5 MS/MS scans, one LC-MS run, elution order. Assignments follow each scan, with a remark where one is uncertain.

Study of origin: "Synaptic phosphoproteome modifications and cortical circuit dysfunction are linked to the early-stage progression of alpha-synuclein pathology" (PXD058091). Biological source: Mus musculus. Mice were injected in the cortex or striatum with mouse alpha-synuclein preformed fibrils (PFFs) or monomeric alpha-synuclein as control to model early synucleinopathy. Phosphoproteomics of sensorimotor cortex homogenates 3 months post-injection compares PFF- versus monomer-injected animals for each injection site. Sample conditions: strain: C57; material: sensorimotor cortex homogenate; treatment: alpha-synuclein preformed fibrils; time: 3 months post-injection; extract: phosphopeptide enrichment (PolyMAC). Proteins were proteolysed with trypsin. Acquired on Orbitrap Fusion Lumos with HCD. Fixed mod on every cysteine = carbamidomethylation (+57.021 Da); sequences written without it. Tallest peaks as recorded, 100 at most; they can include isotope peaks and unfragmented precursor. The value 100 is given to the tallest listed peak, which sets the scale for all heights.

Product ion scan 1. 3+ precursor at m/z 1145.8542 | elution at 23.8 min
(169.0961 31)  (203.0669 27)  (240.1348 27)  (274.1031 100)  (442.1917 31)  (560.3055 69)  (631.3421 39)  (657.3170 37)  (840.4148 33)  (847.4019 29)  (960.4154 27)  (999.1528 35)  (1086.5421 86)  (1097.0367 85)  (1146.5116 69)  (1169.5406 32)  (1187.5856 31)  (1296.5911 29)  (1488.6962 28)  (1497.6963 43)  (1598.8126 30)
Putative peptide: SDAAPAASDSKPSSAEPAPSS[Phospho]KETPAASEAPSSAAK
P(correct): 15%
Could also be: SDAAPAASDSKPSSAEPAPS[Phospho]SKETPAASEAPSSAAK (15%); SDAAPAASDSKPSS[Phospho]AEPAPSSKETPAASEAPSSAAK (15%); SDAAPAASDSKPS[Phospho]SAEPAPSSKETPAASEAPSSAAK (15%)
The fragments leave the site open.
What each peak is, taking the likeliest candidate: 169.0961 [AP internal] | 203.0669 [b2+] | 240.1348 [AAP internal] | 274.1031 [b3+] | 442.1917 [b5+] | 560.3055 [y6+] | 631.3421 [y7+] | 847.4019 [y9+] | 1086.5421 [y12+] | 1169.5406 [y24++] | 1187.5856 [y13+] | 1488.6962 [y31-H2O++] | 1497.6963 [y31++]

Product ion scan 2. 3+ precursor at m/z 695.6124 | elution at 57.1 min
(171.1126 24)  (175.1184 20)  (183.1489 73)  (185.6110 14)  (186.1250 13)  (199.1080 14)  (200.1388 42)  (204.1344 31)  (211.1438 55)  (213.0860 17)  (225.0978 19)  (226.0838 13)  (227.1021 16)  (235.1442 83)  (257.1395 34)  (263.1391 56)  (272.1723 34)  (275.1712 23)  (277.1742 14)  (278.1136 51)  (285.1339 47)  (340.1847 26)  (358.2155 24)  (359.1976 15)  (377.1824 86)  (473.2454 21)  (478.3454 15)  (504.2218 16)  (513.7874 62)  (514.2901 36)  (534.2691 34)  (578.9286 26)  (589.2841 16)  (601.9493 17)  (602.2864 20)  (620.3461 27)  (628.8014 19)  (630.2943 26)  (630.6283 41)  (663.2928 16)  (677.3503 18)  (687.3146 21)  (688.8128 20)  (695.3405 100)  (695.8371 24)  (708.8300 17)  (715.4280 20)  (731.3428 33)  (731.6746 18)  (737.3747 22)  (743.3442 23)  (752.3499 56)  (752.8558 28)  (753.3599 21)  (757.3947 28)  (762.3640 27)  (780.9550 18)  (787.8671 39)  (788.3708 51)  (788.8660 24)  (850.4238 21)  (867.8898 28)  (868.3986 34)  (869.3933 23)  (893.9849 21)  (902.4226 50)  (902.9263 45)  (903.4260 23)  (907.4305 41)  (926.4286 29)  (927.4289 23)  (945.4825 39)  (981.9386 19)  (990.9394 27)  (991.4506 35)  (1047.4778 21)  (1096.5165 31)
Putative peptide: HFGS[Phospho]S[Phospho]SETFSTHMTLAGK
P(correct): 20%
Could also be: HFGS[Phospho]SS[Phospho]ETFSTHMTLAGK (20%); HFGSS[Phospho]S[Phospho]ETFSTHMTLAGK (15%); HFGS[Phospho]SSET[Phospho]FSTHMTLAGK (15%)
The fragments leave the site open.
What each peak is, taking the likeliest candidate: 186.1250 [y2-H2O+] | 204.1344 [y2+] | 257.1395 [a2+] | 275.1712 [y3+] | 285.1339 [b2+] | 473.2454 [y9++] | 620.3461 [y6+] | 945.4825 [y9+]

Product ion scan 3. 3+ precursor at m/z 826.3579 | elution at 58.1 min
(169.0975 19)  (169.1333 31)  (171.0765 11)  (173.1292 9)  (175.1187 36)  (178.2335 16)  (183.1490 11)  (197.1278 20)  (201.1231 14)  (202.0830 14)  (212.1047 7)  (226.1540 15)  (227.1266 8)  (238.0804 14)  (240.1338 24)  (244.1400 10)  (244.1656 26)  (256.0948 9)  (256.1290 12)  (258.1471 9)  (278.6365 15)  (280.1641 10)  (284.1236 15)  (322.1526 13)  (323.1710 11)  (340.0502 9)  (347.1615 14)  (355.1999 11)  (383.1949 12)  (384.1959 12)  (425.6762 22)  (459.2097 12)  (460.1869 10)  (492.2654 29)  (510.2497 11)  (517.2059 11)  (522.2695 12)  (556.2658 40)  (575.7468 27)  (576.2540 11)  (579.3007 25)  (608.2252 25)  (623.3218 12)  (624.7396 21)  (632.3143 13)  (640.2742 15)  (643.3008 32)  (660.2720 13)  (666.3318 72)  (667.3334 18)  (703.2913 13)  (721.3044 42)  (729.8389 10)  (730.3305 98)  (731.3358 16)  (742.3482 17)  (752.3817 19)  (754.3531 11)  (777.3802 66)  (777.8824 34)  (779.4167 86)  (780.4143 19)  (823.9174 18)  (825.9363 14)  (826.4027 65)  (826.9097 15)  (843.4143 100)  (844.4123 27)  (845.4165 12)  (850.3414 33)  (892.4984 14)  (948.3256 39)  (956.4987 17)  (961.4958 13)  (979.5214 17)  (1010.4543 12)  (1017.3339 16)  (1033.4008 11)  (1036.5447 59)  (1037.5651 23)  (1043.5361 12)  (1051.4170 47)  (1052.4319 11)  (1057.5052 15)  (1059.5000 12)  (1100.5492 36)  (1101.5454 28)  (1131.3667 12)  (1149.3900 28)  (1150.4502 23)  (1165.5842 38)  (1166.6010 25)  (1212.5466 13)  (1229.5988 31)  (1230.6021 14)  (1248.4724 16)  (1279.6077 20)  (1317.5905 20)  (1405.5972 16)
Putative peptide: RSS[Phospho]AGS[Phospho]LESNVEGSIISSPHM[Oxidation]R
P(correct): 85%
Could also be: RS[Phospho]SAGS[Phospho]LESNVEGSIISSPHM[Oxidation]R (10%)
The fragments leave the site open.
What each peak is, taking the likeliest candidate: 173.1292 [SI-CO internal] | 175.1187 [y1+] | 201.1231 [SI internal] | 202.0830 [SN internal] | 240.1338 [GSI-H2O internal] | 244.1400 [b2+] | 258.1471 [GSI internal] | 278.6365 [y4++] | 322.1526 [y2+] | 425.6762 [b8-H3PO4++] | 459.2097 [y3+] | 492.2654 [y4-CH4SO+] | 522.2695 [y9++] | 556.2658 [y4+] | 575.7468 [b11-H3PO4++] | 576.2540 [b11-H3PO4++ isotope] | 579.3007 [y5-CH4SO+] | 608.2252 [b6-H3PO4+] | 624.7396 [b11++] | 640.2742 [b12-H3PO4++] | 643.3008 [y5+] | 666.3318 [y6-CH4SO+] | 667.3334 [y6-CH4SO+ isotope] | 721.3044 [b7-H3PO4+] | 730.3305 [y6+] | 731.3358 [y6+ isotope] | 779.4167 [y7-CH4SO+] | 780.4143 [y7-CH4SO+ isotope] | 843.4143 [y7+] | 844.4123 [y7+ isotope] | 845.4165 [y7+ 2nd isotope] | 850.3414 [b8-H3PO4+] | 892.4984 [y8-CH4SO+] | 948.3256 [b8+] | 956.4987 [y8+] | 1017.3339 [b9-H2O+] | 1043.5361 [y9+] | 1051.4170 [b10-H3PO4+] | 1100.5492 [y10+] | 1101.5454 [y10+ isotope] | 1131.3667 [b10-H2O+] | 1149.3900 [b10+] | 1212.5466 [y11-NH3+] | 1229.5988 [y11+] | 1230.6021 [y11+ isotope] | 1248.4724 [b11+]

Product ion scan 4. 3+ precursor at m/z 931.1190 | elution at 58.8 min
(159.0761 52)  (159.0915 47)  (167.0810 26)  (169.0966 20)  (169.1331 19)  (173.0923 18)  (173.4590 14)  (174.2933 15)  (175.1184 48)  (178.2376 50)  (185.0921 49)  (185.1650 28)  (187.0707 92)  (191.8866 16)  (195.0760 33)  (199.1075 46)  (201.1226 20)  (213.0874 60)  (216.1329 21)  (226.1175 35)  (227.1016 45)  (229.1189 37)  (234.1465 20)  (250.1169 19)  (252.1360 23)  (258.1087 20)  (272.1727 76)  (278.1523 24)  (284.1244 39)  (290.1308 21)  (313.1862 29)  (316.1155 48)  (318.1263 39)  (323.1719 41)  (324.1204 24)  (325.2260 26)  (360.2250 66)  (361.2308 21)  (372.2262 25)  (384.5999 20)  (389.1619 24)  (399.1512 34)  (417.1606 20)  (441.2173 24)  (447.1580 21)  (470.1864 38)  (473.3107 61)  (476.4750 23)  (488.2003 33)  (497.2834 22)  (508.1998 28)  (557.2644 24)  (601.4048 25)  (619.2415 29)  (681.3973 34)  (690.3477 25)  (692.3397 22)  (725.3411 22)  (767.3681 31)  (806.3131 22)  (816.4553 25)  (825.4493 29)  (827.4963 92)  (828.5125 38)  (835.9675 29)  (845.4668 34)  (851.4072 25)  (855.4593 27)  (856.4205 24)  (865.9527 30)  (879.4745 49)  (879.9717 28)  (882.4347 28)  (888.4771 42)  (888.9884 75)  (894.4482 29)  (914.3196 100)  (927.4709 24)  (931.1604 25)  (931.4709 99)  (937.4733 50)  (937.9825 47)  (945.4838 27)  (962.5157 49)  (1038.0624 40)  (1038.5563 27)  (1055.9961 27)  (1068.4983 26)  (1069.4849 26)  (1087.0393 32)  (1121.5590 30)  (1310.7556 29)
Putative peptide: GEETAMWISGPGPAPSKST[Phospho]PEKLNVK
P(correct): 35%
Could also be: GEETAMWISGPGPAPS[Phospho]KSTPEKLNVK (30%); GEETAMWISGPGPAPSKS[Phospho]TPEKLNVK (20%)
The fragments leave the site open.
What each peak is, taking the likeliest candidate: 159.0761 [a2+] | 159.0915 [immonium W] | 187.0707 [b2+] | 226.1175 [GPA internal] | 252.1360 [PGP internal] | 313.1862 [PSK internal] | 316.1155 [b3+] | 323.1719 [PGPA internal] | 360.2250 [y3+] | 361.2308 [y3+ isotope] | 389.1619 [AMW internal] | 399.1512 [b4-H2O+] | 417.1606 [b4+] | 470.1864 [b5-H2O+] | 473.3107 [y4+] | 488.2003 [b5+] | 601.4048 [y5+] | 619.2415 [b6+] | 681.3973 [PEKLNV internal] | 816.4553 [y16-H3PO4++] | 827.4963 [y7+] | 888.4771 [y18-H3PO4++] | 937.4733 [y18++] | 937.9825 [y18++ isotope] | 1038.0624 [y20-H3PO4++] | 1038.5563 [y20-H3PO4++ isotope] | 1087.0393 [y20++]

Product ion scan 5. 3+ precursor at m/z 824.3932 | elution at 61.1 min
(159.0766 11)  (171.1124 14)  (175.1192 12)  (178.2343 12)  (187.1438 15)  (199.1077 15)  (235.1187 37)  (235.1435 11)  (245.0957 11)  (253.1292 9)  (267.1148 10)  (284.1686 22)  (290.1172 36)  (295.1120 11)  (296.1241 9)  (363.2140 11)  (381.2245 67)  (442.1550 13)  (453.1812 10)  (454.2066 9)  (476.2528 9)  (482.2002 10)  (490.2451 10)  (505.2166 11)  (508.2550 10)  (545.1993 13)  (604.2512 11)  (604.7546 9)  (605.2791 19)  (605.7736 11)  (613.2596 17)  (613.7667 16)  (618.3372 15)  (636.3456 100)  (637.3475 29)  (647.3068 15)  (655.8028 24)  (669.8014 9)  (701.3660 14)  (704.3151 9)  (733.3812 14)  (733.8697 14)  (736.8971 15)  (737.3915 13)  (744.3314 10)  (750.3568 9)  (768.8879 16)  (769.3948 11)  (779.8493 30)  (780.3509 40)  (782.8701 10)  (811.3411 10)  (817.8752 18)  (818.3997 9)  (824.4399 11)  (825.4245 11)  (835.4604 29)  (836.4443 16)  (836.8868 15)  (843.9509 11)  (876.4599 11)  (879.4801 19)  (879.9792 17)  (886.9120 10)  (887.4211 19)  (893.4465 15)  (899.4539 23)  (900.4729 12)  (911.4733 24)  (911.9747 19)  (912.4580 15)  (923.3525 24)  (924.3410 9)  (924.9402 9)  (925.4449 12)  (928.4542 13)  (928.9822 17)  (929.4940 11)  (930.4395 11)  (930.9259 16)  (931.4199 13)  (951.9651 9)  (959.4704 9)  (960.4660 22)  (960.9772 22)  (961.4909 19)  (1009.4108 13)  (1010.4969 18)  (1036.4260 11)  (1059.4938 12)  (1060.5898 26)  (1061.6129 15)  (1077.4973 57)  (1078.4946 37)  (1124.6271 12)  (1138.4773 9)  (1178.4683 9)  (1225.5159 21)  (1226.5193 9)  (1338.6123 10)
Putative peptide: TGMYVATLAGSQS[Phospho]PKPLMVHM[Oxidation]R
P(correct): 65%
Could also be: TGMYVATLAGS[Phospho]QSPKPLM[Oxidation]VHMR (15%); TGMYVATLAGS[Phospho]QSPKPLMVHM[Oxidation]R (10%)
The fragments leave the site open.
What each peak is, taking the likeliest candidate: 159.0766 [b2+] | 175.1192 [y1+] | 290.1172 [b3+] | 453.1812 [b4+] | 605.2791 [b6-H2O+] | 733.3812 [y13-H3PO4++] | 768.8879 [y14-H3PO4++] | 769.3948 [y14-H3PO4++ isotope] | 817.8752 [y14++] | 818.3997 [prec-H2O+++] | 835.4604 [y7-CH4SO+] | 899.4539 [y7+] | 911.4733 [y17-H3PO4++] | 911.9747 [y17-H3PO4++ isotope] | 924.9402 [y16++] | 925.4449 [y16++ isotope] | 951.9651 [y17-NH3++] | 960.4660 [y17++] | 1124.6271 [y9+]